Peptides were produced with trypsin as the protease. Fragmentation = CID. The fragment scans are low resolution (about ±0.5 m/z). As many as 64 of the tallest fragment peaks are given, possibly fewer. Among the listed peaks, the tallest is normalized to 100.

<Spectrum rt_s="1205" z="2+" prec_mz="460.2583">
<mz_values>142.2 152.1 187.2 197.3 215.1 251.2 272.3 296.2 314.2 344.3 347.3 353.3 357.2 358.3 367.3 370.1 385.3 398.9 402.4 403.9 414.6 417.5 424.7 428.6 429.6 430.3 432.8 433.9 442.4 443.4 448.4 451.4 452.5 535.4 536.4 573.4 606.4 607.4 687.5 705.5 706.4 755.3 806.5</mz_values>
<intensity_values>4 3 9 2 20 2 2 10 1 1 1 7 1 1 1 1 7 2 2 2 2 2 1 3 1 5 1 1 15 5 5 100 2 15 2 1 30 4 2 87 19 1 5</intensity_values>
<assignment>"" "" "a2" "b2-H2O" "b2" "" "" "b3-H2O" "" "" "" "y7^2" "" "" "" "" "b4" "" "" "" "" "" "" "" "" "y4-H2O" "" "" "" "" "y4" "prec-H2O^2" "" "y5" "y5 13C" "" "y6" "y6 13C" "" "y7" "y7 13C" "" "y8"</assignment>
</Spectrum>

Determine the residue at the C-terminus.
Lysine (K).

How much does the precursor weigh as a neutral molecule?
The expression (m/z − 1.00728) × 2 evaluates to 918.502 Da.

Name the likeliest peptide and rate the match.
LTVASTAEK
Reliability: 0.99

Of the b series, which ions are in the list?
b2 and b4.

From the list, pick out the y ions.
y4, y5, y6, y7 and y8.

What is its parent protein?
Polyribonucleotide nucleotidyltransferase (pnp, A0A1M6CEG3, Butyrivibrio fibrisolvens), residues 175 to 183 (not unique: other genes encoding it, 2).